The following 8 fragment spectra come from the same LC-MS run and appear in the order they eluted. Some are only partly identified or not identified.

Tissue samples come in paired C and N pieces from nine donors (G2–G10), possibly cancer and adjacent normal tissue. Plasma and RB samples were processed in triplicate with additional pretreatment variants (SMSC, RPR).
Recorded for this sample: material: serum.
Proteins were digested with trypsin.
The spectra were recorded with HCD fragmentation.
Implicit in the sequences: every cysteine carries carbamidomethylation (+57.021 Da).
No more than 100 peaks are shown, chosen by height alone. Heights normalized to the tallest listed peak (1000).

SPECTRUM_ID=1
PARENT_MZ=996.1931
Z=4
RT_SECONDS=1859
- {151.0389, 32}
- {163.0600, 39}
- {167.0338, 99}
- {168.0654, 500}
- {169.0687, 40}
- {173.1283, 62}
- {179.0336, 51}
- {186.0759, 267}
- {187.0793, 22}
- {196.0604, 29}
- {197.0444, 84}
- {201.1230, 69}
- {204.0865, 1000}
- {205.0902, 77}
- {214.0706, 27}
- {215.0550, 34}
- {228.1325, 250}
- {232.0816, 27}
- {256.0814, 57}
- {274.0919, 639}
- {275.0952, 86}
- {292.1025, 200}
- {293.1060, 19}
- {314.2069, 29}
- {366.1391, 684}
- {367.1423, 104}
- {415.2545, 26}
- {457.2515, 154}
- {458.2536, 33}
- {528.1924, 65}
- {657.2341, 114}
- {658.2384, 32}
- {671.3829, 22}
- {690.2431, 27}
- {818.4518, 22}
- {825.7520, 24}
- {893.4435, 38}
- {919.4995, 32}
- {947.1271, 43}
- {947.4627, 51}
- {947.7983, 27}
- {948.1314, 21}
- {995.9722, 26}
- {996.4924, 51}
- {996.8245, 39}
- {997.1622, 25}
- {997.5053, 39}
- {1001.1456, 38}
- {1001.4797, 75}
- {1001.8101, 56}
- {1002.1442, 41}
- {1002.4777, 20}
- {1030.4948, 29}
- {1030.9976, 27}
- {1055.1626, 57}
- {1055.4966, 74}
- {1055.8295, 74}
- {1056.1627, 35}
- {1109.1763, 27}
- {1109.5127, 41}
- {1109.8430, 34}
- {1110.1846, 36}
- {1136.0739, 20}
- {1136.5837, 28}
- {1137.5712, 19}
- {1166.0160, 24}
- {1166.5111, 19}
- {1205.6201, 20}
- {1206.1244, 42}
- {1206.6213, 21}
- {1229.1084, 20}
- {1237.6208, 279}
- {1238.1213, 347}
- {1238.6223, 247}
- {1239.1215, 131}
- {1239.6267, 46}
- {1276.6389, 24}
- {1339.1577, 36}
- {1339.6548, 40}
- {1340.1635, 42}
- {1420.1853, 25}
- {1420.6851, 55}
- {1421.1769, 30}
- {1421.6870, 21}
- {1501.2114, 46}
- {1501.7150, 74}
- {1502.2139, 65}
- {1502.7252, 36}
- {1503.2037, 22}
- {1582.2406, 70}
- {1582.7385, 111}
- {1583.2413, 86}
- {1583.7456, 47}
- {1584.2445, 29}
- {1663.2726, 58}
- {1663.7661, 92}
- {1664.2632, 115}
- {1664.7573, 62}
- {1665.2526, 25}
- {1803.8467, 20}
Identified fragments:
457.2515  y4
671.3829  y6 +TI
818.4518  y7 +F
919.4995  y8 +T
201.1230  b2 +TV
314.2069  b3 +L
415.2545  b4 +T
173.1283  a2
168.0654  ox HexNAc-2H2O
186.0759  ox HexNAc-H2O
204.0865  ox HexNAc
274.0919  ox NeuAc-H2O
292.1025  ox NeuAc
366.1391  ox HexHexNAc
528.1924  ox Hex2HexNAc
657.2341  ox HexHexNAcNeuAc
947.1271  Y3+++
1001.1456  Y4+++
1055.1626  Y5+++
1136.0739  Y0++
1237.6208  Y1++
1339.1577  Y2++
1420.1853  Y3++
1501.2114  Y4++
1582.2406  Y5++
169.0687  ox HexNAc-2H2O 13C
187.0793  ox HexNAc-H2O 13C
205.0902  ox HexNAc 13C
275.0952  ox NeuAc-H2O 13C
293.1060  ox NeuAc 13C
367.1423  ox HexHexNAc 13C
458.2536  y4 13C
658.2384  ox HexHexNAcNeuAc 13C
947.4627  Y3+++ 13C
947.7983  Y3+++ 13C2
948.1314  Y3+++ 13C3
1001.4797  Y4+++ 13C
1001.8101  Y4+++ 13C2
1002.1442  Y4+++ 13C3
1055.4966  Y5+++ 13C
1055.8295  Y5+++ 13C2
1056.1627  Y5+++ 13C3
1136.5837  Y0++ 13C
1238.1213  Y1++ 13C
1238.6223  Y1++ 13C2
1239.1215  Y1++ 13C3
1339.6548  Y2++ 13C
1340.1635  Y2++ 13C2
1420.6851  Y3++ 13C
1421.1769  Y3++ 13C2
1421.6870  Y3++ 13C3
1501.7150  Y4++ 13C
1502.2139  Y4++ 13C2
1502.7252  Y4++ 13C3
1582.7385  Y5++ 13C
1583.2413  Y5++ 13C2
1583.7456  Y5++ 13C3
Proposed peptides:
- TVLTPATNHM(ox)GN(HexNAc3Hex5NeuAc1)VTFTIPANR - highly likely, 90%
Molecular formula: C163H265N33O79S
Explained intensity: 78%
Observed mass: 3980.743 Da

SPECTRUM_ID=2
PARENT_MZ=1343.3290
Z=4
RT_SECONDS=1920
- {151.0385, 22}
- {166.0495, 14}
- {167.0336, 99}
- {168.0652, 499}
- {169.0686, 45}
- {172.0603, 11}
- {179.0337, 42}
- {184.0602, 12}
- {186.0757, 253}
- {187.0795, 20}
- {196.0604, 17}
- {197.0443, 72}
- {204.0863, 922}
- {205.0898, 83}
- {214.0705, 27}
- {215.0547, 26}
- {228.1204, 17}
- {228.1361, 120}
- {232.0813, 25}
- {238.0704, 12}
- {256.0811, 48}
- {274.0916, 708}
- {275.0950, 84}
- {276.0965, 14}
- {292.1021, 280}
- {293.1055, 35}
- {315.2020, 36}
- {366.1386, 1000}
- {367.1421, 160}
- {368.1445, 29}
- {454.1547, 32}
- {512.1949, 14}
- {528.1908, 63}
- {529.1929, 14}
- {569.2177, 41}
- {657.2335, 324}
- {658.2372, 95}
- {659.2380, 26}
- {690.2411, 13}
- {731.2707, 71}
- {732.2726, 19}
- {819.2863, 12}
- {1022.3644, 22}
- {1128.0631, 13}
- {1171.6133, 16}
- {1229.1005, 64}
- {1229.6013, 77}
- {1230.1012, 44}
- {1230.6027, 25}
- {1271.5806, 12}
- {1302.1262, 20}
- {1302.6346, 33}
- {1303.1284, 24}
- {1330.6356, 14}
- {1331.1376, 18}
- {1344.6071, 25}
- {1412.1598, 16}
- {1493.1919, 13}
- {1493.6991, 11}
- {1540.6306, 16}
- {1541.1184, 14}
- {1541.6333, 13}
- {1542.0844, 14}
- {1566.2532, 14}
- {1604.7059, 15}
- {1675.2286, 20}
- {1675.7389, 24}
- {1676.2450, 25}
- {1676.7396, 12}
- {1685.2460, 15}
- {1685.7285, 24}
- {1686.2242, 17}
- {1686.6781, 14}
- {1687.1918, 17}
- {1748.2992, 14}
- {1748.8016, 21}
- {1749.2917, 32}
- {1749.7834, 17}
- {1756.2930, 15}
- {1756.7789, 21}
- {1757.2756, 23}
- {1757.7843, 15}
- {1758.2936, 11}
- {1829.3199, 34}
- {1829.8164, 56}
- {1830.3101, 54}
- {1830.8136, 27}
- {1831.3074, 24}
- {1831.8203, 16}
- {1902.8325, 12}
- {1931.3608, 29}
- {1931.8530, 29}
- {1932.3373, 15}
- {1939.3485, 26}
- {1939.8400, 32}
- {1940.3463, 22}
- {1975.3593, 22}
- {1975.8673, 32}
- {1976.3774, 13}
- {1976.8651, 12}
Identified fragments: nothing assigned
Proposed peptides: unassigned
Observed mass: 5369.287 Da

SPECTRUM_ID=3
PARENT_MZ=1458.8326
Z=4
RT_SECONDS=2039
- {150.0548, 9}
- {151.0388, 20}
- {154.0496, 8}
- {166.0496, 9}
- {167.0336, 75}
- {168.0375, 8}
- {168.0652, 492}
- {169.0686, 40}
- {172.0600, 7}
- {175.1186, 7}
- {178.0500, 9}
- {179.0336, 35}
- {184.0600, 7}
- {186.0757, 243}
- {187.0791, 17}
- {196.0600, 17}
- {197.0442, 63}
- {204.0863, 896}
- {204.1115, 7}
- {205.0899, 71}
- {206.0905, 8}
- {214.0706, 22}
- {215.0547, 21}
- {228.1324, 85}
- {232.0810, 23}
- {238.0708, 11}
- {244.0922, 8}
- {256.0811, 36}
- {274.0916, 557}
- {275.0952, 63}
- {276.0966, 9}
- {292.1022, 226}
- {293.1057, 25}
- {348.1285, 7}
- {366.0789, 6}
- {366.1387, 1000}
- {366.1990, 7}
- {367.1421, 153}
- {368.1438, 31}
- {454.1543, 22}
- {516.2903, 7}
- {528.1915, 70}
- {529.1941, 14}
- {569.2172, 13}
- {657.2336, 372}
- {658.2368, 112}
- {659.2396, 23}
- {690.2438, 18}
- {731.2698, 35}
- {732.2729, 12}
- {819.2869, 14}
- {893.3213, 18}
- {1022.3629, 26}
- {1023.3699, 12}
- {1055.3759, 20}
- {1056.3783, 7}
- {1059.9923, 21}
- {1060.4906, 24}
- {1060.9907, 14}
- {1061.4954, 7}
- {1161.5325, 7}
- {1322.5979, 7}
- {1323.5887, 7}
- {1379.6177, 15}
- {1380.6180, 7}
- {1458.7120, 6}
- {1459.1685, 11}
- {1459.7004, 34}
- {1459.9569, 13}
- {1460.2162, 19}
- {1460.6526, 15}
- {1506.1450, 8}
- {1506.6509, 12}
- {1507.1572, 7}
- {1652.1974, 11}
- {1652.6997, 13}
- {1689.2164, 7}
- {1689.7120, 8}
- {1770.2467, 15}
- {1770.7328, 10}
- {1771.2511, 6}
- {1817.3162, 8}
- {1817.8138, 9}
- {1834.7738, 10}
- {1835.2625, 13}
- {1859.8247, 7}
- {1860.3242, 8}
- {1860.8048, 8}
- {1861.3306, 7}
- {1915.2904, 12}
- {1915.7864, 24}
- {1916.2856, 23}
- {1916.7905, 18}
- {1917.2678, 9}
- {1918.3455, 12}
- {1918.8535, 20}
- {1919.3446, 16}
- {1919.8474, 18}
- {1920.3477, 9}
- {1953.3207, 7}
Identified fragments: nothing assigned
Proposed peptides: unassigned
Observed mass: 5831.301 Da

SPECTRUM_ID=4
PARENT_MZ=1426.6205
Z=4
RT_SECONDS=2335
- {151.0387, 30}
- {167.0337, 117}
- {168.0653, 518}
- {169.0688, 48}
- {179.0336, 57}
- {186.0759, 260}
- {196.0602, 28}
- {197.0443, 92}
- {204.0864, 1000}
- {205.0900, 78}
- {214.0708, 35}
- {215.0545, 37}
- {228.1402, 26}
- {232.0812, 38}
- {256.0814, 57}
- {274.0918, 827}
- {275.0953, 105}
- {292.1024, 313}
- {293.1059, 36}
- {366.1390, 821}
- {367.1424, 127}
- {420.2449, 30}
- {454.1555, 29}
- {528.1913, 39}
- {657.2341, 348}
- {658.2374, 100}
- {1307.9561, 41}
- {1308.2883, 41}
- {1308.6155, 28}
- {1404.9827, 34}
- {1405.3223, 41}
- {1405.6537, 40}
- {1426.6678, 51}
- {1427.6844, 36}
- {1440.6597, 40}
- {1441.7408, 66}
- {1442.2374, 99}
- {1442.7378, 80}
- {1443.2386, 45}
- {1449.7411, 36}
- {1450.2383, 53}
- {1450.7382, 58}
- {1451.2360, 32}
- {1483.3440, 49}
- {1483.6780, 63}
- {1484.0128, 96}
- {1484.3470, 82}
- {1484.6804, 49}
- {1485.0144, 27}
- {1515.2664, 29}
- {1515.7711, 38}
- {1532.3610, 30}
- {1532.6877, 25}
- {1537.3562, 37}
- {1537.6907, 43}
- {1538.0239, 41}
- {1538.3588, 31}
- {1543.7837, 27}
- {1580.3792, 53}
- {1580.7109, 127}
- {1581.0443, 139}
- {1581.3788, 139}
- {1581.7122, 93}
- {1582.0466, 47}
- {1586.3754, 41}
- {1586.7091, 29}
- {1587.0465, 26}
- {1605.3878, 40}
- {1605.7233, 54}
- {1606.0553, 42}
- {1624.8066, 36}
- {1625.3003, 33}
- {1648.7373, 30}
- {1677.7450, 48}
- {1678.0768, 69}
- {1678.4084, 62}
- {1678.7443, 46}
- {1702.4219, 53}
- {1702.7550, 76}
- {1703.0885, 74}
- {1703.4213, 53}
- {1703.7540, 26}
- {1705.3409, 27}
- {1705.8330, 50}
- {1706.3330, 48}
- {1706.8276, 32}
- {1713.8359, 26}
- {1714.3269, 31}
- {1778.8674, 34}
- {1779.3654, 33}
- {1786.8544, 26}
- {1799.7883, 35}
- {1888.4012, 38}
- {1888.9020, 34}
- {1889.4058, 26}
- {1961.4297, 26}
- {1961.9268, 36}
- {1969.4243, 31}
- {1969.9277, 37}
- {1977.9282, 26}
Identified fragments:
420.2449  y4
168.0653  ox HexNAc-2H2O
186.0759  ox HexNAc-H2O
204.0864  ox HexNAc
274.0918  ox NeuAc-H2O
292.1024  ox NeuAc
366.1390  ox HexHexNAc
528.1913  ox Hex2HexNAc
657.2341  ox HexHexNAcNeuAc
1441.7408  Y1++
1705.3409  Y4++
169.0688  ox HexNAc-2H2O 13C
205.0900  ox HexNAc 13C
275.0953  ox NeuAc-H2O 13C
293.1059  ox NeuAc 13C
367.1424  ox HexHexNAc 13C
658.2374  ox HexHexNAcNeuAc 13C
1442.2374  Y1++ 13C
1442.7378  Y1++ 13C2
1443.2386  Y1++ 13C3
1705.8330  Y4++ 13C
1706.3330  Y4++ 13C2
1706.8276  Y4++ 13C3
Proposed peptides:
- MVSHHNLTTGATLINEQWLLTTAK with an N-glycan of about 3024 Da, composition not settled - highly likely, 90%
Observed mass: 5702.453 Da

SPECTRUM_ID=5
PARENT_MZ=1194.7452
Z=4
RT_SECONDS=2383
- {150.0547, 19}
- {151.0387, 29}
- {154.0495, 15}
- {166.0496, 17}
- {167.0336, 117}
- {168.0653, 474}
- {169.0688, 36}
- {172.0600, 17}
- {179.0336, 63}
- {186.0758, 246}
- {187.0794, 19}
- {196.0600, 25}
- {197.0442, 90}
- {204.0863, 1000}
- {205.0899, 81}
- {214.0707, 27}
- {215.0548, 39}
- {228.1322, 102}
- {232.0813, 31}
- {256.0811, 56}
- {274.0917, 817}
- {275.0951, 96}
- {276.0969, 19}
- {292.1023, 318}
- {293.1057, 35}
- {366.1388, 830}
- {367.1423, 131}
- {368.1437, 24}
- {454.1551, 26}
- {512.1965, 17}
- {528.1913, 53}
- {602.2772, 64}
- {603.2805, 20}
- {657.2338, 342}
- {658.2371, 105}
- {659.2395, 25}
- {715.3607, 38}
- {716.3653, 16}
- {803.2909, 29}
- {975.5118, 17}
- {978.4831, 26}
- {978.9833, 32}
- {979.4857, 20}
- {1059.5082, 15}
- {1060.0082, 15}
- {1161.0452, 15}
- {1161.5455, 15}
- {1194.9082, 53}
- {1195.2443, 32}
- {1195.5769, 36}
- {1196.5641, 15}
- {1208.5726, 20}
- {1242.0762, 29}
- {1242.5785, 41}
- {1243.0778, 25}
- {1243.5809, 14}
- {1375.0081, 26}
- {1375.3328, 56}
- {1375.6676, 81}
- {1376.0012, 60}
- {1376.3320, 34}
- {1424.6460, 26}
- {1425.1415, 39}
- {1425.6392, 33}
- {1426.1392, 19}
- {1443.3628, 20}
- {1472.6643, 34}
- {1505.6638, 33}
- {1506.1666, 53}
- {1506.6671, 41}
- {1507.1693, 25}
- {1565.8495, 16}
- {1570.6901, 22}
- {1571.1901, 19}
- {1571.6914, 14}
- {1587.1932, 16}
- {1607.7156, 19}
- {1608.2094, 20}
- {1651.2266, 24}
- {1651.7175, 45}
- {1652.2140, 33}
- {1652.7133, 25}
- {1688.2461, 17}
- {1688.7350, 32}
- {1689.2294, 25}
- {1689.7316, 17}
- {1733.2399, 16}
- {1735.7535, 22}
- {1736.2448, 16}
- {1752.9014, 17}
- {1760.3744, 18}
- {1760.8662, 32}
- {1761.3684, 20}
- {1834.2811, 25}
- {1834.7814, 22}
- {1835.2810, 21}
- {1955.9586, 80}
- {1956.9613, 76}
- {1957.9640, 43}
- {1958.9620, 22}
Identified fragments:
602.2772  y5
715.3607  y6 +L
975.5118  y8 +FI
168.0653  ox HexNAc-2H2O
186.0758  ox HexNAc-H2O
204.0863  ox HexNAc
274.0917  ox NeuAc-H2O
292.1023  ox NeuAc
366.1388  ox HexHexNAc
528.1913  ox Hex2HexNAc
657.2338  ox HexHexNAcNeuAc
978.4831  Y1++
1161.0452  Y3++
1242.0762  Y4++
1752.9014  Y0
1955.9586  Y1
169.0688  ox HexNAc-2H2O 13C
187.0794  ox HexNAc-H2O 13C
205.0899  ox HexNAc 13C
275.0951  ox NeuAc-H2O 13C
276.0969  ox NeuAc-H2O 13C2
293.1057  ox NeuAc 13C
367.1423  ox HexHexNAc 13C
368.1437  ox HexHexNAc 13C2
603.2805  y5 13C
658.2371  ox HexHexNAcNeuAc 13C
659.2395  ox HexHexNAcNeuAc 13C2
716.3653  y6 13C
978.9833  Y1++ 13C
979.4857  Y1++ 13C2
1161.5455  Y3++ 13C
1242.5785  Y4++ 13C
1243.0778  Y4++ 13C2
1243.5809  Y4++ 13C3
1956.9613  Y1 13C
1957.9640  Y1 13C2
1958.9620  Y1 13C3
Proposed peptides:
- YTGNASALFILPDQDK plus an N-glycan near 3023 Da; its composition is open - highly likely, 90%
Observed mass: 4774.952 Da

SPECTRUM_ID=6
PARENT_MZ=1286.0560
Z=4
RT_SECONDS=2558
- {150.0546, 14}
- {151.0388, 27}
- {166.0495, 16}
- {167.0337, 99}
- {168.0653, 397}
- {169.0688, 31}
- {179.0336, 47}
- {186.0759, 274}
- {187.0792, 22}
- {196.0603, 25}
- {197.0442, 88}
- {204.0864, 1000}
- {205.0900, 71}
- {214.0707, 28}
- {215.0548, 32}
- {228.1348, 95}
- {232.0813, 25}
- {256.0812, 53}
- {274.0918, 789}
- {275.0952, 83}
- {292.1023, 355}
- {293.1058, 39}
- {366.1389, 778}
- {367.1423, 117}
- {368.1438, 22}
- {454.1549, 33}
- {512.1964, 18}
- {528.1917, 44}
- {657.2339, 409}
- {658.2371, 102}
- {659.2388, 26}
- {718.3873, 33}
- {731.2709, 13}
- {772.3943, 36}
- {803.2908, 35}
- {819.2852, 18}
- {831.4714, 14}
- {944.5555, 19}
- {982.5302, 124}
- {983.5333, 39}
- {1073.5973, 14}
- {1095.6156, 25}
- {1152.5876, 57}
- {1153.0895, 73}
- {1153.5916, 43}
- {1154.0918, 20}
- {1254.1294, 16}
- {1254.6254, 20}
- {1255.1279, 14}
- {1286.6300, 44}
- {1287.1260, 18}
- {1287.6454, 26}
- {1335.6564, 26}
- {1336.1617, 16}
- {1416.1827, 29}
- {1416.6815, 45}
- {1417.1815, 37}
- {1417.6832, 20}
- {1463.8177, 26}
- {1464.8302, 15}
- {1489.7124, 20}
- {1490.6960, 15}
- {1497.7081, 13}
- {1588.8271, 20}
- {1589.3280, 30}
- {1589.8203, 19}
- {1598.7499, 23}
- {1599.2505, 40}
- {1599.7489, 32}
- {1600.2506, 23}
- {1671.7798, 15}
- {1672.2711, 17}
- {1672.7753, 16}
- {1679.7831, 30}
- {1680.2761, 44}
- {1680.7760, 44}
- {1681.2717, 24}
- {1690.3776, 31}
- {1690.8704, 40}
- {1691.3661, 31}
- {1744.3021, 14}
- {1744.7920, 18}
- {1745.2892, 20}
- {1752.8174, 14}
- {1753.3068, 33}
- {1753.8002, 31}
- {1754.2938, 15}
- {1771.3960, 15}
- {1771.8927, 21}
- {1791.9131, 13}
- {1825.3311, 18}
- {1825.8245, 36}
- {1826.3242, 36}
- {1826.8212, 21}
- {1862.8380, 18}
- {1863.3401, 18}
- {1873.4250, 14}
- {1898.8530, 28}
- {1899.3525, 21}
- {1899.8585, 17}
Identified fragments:
718.3873  y6
831.4714  y7 +I
944.5555  y8 +L
1073.5973  y9 +E
168.0653  ox HexNAc-2H2O
186.0759  ox HexNAc-H2O
204.0864  ox HexNAc
274.0918  ox NeuAc-H2O
292.1023  ox NeuAc
366.1389  ox HexHexNAc
512.1964  ox HexHexNAcFuc
528.1917  ox Hex2HexNAc
657.2339  ox HexHexNAcNeuAc
1152.5876  Y1++
1254.1294  Y2++
1416.1827  Y4++
228.1348  int NL
169.0688  ox HexNAc-2H2O 13C
187.0792  ox HexNAc-H2O 13C
205.0900  ox HexNAc 13C
275.0952  ox NeuAc-H2O 13C
293.1058  ox NeuAc 13C
367.1423  ox HexHexNAc 13C
368.1438  ox HexHexNAc 13C2
658.2371  ox HexHexNAcNeuAc 13C
659.2388  ox HexHexNAcNeuAc 13C2
1153.0895  Y1++ 13C
1153.5916  Y1++ 13C2
1154.0918  Y1++ 13C3
1254.6254  Y2++ 13C
1255.1279  Y2++ 13C2
1416.6815  Y4++ 13C
1417.1815  Y4++ 13C2
1417.6832  Y4++ 13C3
Proposed peptides:
- VLSNNSDANLELINTWVAK, glycosylated (about 3040 Da of glycan, composition uncertain) - highly likely, 90%
Observed mass: 5140.195 Da

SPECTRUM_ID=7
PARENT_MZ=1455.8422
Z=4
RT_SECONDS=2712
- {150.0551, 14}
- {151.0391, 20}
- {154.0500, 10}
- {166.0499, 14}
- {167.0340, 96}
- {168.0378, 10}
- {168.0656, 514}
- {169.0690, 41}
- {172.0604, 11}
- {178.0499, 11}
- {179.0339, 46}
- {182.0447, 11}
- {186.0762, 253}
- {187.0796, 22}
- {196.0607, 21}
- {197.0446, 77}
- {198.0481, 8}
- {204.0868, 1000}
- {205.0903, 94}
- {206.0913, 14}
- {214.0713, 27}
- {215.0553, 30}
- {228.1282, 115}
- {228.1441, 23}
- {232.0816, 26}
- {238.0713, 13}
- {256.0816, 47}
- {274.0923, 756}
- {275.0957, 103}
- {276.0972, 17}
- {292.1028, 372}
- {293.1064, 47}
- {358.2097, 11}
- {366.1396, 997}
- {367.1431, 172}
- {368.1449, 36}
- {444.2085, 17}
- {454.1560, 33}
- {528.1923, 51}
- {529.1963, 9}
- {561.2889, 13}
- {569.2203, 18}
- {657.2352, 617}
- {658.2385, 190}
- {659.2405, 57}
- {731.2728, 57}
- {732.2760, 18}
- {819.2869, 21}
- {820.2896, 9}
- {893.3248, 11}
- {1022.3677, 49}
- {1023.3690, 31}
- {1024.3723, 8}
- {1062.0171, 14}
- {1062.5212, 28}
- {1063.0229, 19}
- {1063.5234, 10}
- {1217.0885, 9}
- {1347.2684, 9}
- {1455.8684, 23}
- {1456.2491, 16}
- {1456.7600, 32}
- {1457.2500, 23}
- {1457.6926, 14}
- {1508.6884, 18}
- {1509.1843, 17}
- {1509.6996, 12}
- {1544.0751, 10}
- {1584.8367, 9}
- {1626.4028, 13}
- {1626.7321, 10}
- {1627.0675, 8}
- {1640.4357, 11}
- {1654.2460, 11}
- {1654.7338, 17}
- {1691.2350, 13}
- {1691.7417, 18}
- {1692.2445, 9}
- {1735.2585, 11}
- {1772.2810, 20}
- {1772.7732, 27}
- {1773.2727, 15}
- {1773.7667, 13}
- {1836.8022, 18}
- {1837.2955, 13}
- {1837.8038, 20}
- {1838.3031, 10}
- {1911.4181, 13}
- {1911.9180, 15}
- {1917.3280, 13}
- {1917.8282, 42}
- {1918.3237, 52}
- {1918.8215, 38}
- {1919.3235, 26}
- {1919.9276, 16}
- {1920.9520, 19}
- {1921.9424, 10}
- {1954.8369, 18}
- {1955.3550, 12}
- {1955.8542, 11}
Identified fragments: nothing assigned
Proposed peptides: unknown
Observed mass: 5819.340 Da

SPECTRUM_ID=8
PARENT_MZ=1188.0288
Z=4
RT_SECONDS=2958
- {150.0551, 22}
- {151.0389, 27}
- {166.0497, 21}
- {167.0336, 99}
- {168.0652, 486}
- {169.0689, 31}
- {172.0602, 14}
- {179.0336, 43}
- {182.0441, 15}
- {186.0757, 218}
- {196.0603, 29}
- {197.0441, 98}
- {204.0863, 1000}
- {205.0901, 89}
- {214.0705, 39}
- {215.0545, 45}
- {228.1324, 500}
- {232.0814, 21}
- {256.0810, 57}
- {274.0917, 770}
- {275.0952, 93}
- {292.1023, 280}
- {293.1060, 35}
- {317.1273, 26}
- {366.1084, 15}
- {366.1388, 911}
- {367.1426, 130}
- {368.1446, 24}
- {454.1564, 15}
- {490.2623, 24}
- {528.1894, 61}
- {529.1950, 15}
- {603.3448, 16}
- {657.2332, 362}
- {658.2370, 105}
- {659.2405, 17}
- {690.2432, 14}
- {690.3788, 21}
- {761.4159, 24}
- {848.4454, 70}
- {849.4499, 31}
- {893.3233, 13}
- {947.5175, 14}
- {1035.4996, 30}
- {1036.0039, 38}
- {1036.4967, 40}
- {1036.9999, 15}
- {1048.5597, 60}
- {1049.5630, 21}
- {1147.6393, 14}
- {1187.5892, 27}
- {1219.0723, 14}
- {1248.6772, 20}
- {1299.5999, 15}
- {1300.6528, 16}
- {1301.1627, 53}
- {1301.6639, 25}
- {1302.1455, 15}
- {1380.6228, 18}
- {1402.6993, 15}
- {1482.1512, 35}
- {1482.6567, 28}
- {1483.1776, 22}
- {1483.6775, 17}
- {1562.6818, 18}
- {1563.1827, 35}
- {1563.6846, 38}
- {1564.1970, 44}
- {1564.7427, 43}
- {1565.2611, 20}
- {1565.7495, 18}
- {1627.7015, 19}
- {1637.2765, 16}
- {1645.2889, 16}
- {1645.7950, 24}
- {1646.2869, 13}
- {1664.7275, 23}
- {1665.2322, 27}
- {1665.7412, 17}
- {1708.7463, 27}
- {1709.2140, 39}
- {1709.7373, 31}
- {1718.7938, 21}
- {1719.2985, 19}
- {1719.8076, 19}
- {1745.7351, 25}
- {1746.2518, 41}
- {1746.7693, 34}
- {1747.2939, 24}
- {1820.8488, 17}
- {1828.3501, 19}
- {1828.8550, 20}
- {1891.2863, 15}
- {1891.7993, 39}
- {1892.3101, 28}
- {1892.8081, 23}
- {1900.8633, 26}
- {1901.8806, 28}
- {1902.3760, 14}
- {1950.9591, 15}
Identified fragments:
490.2623  y4
603.3448  y5 +L
690.3788  y6 +S
761.4159  y7 +A
848.4454  y8 +S
947.5175  y9 +V
1048.5597  y10 +T
1147.6393  y11 +V
1248.6772  y12 +T
317.1273  b3 +GCV
168.0652  ox HexNAc-2H2O
186.0757  ox HexNAc-H2O
204.0863  ox HexNAc
274.0917  ox NeuAc-H2O
292.1023  ox NeuAc
366.1388  ox HexHexNAc
528.1894  ox Hex2HexNAc
657.2332  ox HexHexNAcNeuAc
1300.6528  Y1++
1645.2889  Y5++
228.1324  int LN
169.0689  ox HexNAc-2H2O 13C
205.0901  ox HexNAc 13C
275.0952  ox NeuAc-H2O 13C
293.1060  ox NeuAc 13C
367.1426  ox HexHexNAc 13C
368.1446  ox HexHexNAc 13C2
529.1950  ox Hex2HexNAc 13C
658.2370  ox HexHexNAcNeuAc 13C
659.2405  ox HexHexNAcNeuAc 13C2
849.4499  y8 13C
1049.5630  y10 13C
1645.7950  Y5++ 13C
1646.2869  Y5++ 13C2
Proposed peptides:
- GCVLLSYLNETVTVSASLESVR with an N-glycan of about 2352 Da, composition not settled - highly likely, 90%
Observed mass: 4748.086 Da